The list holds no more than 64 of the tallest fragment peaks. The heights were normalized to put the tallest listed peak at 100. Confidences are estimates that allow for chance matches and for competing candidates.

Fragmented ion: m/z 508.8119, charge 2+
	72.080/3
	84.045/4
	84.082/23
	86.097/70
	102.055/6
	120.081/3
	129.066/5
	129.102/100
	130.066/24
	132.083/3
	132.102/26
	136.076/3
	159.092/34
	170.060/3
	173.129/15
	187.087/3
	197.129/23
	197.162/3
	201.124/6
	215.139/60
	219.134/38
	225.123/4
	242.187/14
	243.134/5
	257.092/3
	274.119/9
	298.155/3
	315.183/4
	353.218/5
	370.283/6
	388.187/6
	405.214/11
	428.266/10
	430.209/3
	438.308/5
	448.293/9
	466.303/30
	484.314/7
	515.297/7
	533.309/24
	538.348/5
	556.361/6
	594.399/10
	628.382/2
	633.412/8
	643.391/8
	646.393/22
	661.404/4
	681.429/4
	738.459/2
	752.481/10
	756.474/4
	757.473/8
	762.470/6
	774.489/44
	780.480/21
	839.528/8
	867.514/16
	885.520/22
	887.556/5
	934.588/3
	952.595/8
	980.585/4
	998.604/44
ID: EIKLKWSI (confident)
Molecular formula: C49H81N11O12
Calculated mass: 1015.6066 Da
Mass error: +2.6 ppm
Explained intensity: 62%
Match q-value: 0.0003
Identified fragments:
84.045  immonium E-H2O
84.082  immonium K-NH3
86.097  immonium L/I
102.055  a1
132.102  y1
159.092  immonium W
201.124  y2-H2O
215.139  a2
219.134  y2
225.123  b2-H2O
242.187  internal IK
243.134  b2
274.119  internal WS
315.183  y5-NH3(2+)
353.218  b3-H2O
370.283  internal KLK
405.214  y3
428.266  internal LKW
466.303  b4-H2O
484.314  b4
515.297  y4-H2O
533.309  y4
556.361  internal KLKW
594.399  b5-H2O
628.382  y5-H2O
646.393  y5
756.474  y6-H2O
774.489  y6
780.480  b6-H2O
867.514  b7-H2O
885.520  b7

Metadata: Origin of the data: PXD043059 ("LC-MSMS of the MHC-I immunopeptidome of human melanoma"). Species: Homo sapiens. The sample: extract: MHC class I immunoprecipitated peptides. Note that the peptides were measured with no protease digestion. These spectra were measured on orbitrap.